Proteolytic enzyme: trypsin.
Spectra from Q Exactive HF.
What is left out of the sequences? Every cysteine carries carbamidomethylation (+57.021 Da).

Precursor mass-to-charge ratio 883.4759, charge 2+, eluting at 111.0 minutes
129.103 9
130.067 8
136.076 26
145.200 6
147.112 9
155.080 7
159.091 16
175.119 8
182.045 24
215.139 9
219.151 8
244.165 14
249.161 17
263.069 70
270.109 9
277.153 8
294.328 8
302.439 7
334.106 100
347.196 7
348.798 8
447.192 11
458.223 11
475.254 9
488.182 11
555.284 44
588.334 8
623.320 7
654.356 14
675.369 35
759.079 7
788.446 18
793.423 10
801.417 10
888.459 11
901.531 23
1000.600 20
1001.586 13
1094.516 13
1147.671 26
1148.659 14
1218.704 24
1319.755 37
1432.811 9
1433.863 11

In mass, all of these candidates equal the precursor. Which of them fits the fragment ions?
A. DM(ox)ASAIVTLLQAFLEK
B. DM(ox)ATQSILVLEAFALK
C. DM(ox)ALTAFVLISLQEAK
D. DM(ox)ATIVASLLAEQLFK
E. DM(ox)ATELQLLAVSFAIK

C - DM(ox)ALTAFVLISLQEAK.

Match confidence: 99%
Annotated peaks: y1-H2O at 129.10 | y1 at 147.11 | int. LT at 215.14 | b2 at 263.07 | b3-CH4SO at 270.11 | b3 at 334.11 | y3 at 347.20 | b4 at 447.19 | y4-NH3 at 458.22 | y4 at 475.25 | y5 at 588.33 | y6 at 675.37 | y7 at 788.45 | b8-CH4SO at 801.42 | y8 at 901.53 | y9 at 1000.60 | y10 at 1147.67 | y11 at 1218.70 | y12 at 1319.76